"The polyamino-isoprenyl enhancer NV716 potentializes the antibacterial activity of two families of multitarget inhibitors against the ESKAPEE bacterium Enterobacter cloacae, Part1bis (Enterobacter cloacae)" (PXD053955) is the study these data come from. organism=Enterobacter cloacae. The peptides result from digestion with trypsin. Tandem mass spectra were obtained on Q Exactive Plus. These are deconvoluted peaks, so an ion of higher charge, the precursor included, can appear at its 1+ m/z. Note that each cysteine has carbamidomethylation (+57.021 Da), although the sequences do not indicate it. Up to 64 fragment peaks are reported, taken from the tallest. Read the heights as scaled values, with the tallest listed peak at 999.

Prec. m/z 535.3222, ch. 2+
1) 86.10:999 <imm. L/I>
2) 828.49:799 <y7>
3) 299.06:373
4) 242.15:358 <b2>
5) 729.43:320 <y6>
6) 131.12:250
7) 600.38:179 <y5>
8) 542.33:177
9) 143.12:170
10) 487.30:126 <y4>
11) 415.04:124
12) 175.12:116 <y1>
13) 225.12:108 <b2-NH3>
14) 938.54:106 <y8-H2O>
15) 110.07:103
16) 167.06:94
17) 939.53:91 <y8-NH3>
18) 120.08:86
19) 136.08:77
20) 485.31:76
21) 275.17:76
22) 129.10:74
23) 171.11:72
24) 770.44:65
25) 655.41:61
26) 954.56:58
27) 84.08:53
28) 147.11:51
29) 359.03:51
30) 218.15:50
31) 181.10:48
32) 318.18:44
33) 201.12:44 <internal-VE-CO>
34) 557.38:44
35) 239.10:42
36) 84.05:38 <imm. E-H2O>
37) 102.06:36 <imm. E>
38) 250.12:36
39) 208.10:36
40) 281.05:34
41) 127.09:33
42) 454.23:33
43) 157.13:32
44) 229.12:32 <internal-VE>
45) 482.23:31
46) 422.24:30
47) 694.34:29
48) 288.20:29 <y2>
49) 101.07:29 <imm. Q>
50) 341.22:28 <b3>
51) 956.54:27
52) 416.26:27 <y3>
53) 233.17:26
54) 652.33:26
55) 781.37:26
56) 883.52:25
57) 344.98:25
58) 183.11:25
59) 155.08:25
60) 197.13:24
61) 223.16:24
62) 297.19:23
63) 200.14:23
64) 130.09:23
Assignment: LQVELAQLR, probability 0.99
Modified residues: none
Molecular formula: C47H84N14O14
Calculated monoisotopic mass: 1068.6291 Da
Mass error: +0.7 ppm
Bonds covered: 7 of 8
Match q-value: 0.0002
Protein: GTPase HflX (hflX, A0ABD0BNR4)
Residues: 122-130
Neutral mass: 1068.630 Da